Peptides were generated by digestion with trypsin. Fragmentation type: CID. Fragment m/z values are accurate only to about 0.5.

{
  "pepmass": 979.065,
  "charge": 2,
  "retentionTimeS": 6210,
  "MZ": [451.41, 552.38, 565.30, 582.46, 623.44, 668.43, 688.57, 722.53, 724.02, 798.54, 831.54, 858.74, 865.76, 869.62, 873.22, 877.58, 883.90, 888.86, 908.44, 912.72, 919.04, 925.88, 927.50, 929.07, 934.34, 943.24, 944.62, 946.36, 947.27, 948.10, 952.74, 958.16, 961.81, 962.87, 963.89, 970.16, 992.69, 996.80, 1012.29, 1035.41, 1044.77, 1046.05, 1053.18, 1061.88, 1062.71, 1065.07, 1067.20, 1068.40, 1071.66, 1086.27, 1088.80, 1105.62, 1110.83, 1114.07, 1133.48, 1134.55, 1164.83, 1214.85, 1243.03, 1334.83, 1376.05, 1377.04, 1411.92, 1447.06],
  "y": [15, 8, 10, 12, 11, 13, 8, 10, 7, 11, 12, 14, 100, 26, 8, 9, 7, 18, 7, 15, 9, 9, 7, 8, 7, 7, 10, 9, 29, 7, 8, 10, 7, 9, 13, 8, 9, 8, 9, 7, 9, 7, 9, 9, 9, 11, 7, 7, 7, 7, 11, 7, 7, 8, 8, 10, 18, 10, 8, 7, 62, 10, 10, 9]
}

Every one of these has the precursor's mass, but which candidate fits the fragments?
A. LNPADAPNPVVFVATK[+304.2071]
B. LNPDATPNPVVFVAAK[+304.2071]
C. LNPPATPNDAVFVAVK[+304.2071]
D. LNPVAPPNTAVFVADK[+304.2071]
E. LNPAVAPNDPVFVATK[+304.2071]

A, LNPADAPNPVVFVATK[+304.2071].

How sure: near certain
Ion assignments: y1 (451.41); y2 (552.38); y3 (623.44); y4 (722.53); y5 (869.62); y8 (1164.83); y10 (1376.05); y10++ (688.57); y11 (1447.06); y11++ (724.02); y14++ (865.76); b6 (582.46); b11 (1088.80); b13 (1334.83); b6-NH3 (565.30); b11-NH3 (1071.66); p-H2O++ (970.16); y10 iso1 (1377.04)